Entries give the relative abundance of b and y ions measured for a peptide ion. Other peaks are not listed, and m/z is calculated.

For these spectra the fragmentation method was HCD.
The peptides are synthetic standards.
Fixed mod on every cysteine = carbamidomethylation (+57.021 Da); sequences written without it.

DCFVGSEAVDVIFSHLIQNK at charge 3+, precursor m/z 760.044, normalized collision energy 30
147.113 = 38 = y1+ / 261.156 = 128 = y2+
276.065 = 854 = b2+ / 389.214 = 106 = y3+
423.133 = 522 = b3+ / 502.298 = 131 = y4+
522.202 = 101 = b4+ / 615.382 = 54 = y5+
657.364 = 55 = y11++ / 742.417 = 117 = y13++
806.938 = 108 = y14++ / 839.473 = 156 = y7+
850.454 = 206 = y15++ / 878.965 = 999 = y16++
928.499 = 577 = y17++ / 986.542 = 260 = y8+
1002.033 = 445 = y18++ / 1099.626 = 151 = y9+
1198.694 = 103 = y10+ / 1313.721 = 211 = y11+
1412.790 = 81 = y12+

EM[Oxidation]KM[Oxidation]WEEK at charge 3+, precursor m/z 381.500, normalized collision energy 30
147.113 = 999 = y1+ / 276.155 = 397 = y2+
405.198 = 331 = y3+ / 433.707 = 176 = y6++
591.277 = 193 = y4+

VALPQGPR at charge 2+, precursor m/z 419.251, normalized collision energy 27
171.113 = 340 = b2+ / 175.119 = 5 = y1+
229.130 = 5 = y4++ / 272.172 = 7 = y2+
277.656 = 471 = y5++ / 284.197 = 49 = b3+
329.193 = 56 = y3+ / 334.198 = 153 = y6++
457.252 = 64 = y4+ / 554.305 = 999 = y5+
667.389 = 227 = y6+ / 738.426 = 160 = y7+

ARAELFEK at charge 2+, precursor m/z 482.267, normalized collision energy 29
147.113 = 634 = y1+ / 228.146 = 49 = b2+
276.155 = 221 = y2+ / 299.183 = 13 = b3+
344.692 = 35 = b6++ / 423.224 = 105 = y3+
428.225 = 299 = b4+ / 446.748 = 13 = y7++
536.308 = 79 = y4+ / 541.309 = 690 = b5+
665.350 = 13 = y5+ / 688.378 = 981 = b6+
736.388 = 96 = y6+ / 817.420 = 999 = b7+